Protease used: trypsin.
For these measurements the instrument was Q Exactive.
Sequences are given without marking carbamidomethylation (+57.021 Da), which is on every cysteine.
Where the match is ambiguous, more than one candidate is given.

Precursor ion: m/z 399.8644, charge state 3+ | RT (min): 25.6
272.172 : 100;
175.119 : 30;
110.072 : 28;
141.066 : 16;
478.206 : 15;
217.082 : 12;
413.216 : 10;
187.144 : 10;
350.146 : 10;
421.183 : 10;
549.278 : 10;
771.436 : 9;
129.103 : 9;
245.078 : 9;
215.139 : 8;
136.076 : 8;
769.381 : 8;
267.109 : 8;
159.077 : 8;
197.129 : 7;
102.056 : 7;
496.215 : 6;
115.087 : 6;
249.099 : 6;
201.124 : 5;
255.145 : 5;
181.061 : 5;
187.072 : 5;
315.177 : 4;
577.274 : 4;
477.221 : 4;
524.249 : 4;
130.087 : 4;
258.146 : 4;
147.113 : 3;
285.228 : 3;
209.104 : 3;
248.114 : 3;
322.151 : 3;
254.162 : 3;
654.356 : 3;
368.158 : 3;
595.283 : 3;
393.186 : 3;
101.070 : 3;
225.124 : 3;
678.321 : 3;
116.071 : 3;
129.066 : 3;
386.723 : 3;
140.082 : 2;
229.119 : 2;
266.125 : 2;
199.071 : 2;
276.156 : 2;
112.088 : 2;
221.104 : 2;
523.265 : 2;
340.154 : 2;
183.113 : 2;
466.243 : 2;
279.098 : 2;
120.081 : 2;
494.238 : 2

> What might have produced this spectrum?
* ADELDLQHEK [secure]

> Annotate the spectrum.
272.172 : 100 unassigned;
175.119 : 30 unassigned;
110.072 : 28 immonium H;
141.066 : 16 unassigned;
478.206 : 15 unassigned;
217.082 : 12 unassigned;
413.216 : 10 y3;
187.144 : 10 unassigned;
350.146 : 10 unassigned;
421.183 : 10 unassigned;
549.278 : 10 unassigned;
771.436 : 9 unassigned;
129.103 : 9 y1-H2O;
245.078 : 9 unassigned;
215.139 : 8 unassigned;
136.076 : 8 unassigned;
769.381 : 8 y6;
267.109 : 8 unassigned;
159.077 : 8 a2;
197.129 : 7 unassigned;
102.056 : 7 immonium E;
496.215 : 6 unassigned;
115.087 : 6 unassigned;
249.099 : 6 unassigned;
201.124 : 5 unassigned;
255.145 : 5 unassigned;
181.061 : 5 unassigned;
187.072 : 5 b2;
315.177 : 4 unassigned;
577.274 : 4 unassigned;
477.221 : 4 unassigned;
524.249 : 4 y4-NH3;
130.087 : 4 y1-NH3;
258.146 : 4 y2-H2O;
147.113 : 3 y1;
285.228 : 3 unassigned;
209.104 : 3 unassigned;
248.114 : 3 unassigned;
322.151 : 3 unassigned;
254.162 : 3 unassigned;
654.356 : 3 y5;
368.158 : 3 unassigned;
595.283 : 3 unassigned;
393.186 : 3 unassigned;
101.070 : 3 immonium Q;
225.124 : 3 unassigned;
678.321 : 3 unassigned;
116.071 : 3 unassigned;
129.066 : 3 unassigned;
386.723 : 3 unassigned;
140.082 : 2 unassigned;
229.119 : 2 unassigned;
266.125 : 2 unassigned;
199.071 : 2 unassigned;
276.156 : 2 y2;
112.088 : 2 unassigned;
221.104 : 2 unassigned;
523.265 : 2 y4-H2O;
340.154 : 2 unassigned;
183.113 : 2 unassigned;
466.243 : 2 unassigned;
279.098 : 2 unassigned;
120.081 : 2 unassigned;
494.238 : 2 unassigned

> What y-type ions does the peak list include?
y1, y2, y3, y5 and y6.